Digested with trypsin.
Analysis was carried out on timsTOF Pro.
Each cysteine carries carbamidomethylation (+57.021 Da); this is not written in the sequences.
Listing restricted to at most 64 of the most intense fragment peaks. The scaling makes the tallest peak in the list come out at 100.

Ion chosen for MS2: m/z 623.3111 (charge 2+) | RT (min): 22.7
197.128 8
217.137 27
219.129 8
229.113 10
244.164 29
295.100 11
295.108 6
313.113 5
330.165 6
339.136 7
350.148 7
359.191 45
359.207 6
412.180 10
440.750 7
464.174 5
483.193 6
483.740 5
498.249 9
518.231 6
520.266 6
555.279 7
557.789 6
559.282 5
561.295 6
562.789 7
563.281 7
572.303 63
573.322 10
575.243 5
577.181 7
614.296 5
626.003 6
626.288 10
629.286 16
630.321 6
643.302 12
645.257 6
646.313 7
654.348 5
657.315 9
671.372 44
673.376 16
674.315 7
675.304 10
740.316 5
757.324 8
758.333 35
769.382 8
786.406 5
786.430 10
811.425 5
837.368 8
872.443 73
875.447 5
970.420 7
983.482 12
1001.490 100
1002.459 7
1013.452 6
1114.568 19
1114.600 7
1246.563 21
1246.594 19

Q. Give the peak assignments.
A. y2+ 244.164, y3+ 359.191, y5+ 572.303, y6+ 671.372, y8+ 872.443, y9+ 1001.490, y10+ 1114.568, y10++ 557.789, b5+ 575.243, b6+ 674.315, b9+ 1002.459, y5-NH3+ 555.279, y6-NH3+ 654.348, y9-H2O+ 983.482, a2+ 217.137, precursor-H2O++ 614.296, internal IES 330.165

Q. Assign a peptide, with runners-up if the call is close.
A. MIESNVNVDPK [confident]

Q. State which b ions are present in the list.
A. b5, b6 and b9.

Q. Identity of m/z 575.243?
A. Ion: b5+. m/z: 575.243. Corresponds to the first 5 residues (MIESN), charge 1+.